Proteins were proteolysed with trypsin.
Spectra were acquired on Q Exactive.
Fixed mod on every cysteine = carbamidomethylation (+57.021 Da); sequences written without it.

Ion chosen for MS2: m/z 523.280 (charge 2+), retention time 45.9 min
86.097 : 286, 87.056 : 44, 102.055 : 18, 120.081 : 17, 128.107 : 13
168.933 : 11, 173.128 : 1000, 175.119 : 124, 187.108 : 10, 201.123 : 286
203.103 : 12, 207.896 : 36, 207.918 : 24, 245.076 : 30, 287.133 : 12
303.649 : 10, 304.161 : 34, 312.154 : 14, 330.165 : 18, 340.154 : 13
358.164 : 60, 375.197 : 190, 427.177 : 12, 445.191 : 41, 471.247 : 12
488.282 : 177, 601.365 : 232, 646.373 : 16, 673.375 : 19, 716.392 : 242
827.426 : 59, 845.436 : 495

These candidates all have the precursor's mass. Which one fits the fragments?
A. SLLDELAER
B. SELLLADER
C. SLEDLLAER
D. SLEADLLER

Option C, SLEDLLAER. In terms of matched b and y ions, the counts are 6 for A, 4 for B, 10 for C and 6 for D.

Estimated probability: 0.99
Peak labels:
a2: 173.128
y7: 845.436
b2: 201.123
immonium L/I: 86.097
y6: 716.392
y5: 601.365
y3: 375.197
y4: 488.282
y1: 175.119
y7-H2O: 827.426
b4: 445.191
y2: 304.161
internal-ED: 245.076
immonium E: 102.055
b3: 330.165
b3-H2O: 312.154
b4-H2O: 427.177
y8-NH3++: 471.247
y2-NH3: 287.133